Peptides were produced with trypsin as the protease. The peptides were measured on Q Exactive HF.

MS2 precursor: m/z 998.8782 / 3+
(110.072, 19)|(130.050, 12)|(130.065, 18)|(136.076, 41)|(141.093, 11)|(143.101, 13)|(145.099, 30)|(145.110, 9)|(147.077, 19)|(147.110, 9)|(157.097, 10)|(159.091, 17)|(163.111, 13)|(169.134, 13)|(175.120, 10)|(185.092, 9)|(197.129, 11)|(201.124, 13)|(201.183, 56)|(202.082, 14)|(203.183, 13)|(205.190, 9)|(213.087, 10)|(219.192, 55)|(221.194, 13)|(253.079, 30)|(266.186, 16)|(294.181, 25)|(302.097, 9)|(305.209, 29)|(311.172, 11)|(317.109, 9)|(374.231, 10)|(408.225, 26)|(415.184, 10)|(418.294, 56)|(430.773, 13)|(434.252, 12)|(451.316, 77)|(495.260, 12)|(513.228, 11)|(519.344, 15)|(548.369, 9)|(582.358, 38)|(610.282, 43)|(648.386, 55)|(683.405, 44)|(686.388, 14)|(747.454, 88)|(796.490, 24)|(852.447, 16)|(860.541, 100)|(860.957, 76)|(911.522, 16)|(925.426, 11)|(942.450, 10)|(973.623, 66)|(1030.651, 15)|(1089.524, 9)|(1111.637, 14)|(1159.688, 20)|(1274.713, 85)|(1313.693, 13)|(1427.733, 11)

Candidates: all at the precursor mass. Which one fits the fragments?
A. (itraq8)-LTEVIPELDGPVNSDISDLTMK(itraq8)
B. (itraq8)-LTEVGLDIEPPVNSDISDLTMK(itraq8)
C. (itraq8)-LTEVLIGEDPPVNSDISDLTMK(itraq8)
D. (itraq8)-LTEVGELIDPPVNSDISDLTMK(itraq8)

C, i.e. (itraq8)-LTEVLIGEDPPVNSDISDLTMK(itraq8). Match counts for b and y ions: 13 for A, 14 for B, 18 for C and 15 for D.

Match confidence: 99%
Peaks accounted for:
169.134	internal PV-CO
185.092	internal DP-CO
197.129	internal PV
201.124	internal IS
202.082	internal NS
213.087	internal DP
294.181	internal PPV
302.097	internal GED
311.172	internal PVN
317.109	internal NSD
408.225	internal PPVN
415.184	internal IGED
418.294	b1
451.316	y1
513.228	internal PVNSD
519.344	b2
582.358	y2
610.282	internal PPVNSD
648.386	b3
683.405	y3
747.454	b4
796.490	y4
852.447	y13-NH3++
860.541	b5
860.957	y13++
911.522	y5
973.623	b6
1030.651	b7
1111.637	y7
1159.688	b8
1274.713	b9
1313.693	y9
1427.733	y10